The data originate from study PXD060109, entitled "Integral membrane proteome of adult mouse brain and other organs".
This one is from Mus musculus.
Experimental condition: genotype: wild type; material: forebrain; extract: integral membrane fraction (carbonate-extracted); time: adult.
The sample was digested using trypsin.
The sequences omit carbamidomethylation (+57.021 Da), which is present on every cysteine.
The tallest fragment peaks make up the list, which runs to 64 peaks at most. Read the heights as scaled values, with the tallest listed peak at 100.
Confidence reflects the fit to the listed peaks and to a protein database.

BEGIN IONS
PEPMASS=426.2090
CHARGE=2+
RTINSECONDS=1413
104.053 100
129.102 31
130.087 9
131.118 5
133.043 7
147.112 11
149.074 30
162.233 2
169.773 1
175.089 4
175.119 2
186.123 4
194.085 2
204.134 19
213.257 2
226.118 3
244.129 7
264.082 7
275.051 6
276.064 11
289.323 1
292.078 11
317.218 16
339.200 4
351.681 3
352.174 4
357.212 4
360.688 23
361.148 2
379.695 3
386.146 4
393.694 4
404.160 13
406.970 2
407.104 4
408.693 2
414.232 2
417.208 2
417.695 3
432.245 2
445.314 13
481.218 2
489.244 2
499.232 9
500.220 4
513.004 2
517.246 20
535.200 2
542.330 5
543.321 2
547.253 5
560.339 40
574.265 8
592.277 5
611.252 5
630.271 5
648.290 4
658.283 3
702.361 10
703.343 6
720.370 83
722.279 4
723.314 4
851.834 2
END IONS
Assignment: MCDKLGK (near certain)
Explained intensity: 78%
Backbone bonds with an ion: 6 of 6
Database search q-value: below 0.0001
From protein: Excitatory amino acid transporter 2 (Slc1a2, P43006)
Protein's organism: Mus musculus
Order taken from the database: none
What each peak is: immonium M (104.053); y1-18 (129.102); y1-17 (130.087); immonium C(cam) (133.043); y1 (147.112); y2-18 (186.123); y2 (204.134); internal DK (244.129); a2 (264.082); internal CD (276.064); b2 (292.078); y3 (317.218); y6-18^2 (351.681); y6-17^2 (352.174); internal DKL (357.212); y6^2 (360.688); internal CDK (404.160); b3 (407.104); internal DKLG (414.232); parent-18^2 (417.208); parent-17^2 (417.695); y4 (445.314); internal CDKL (517.246); b4 (535.200); y5-18 (542.330); y5 (560.339); b5-18 (630.271); b5 (648.290); y6-18 (702.361); y6-17 (703.343); y6 (720.370)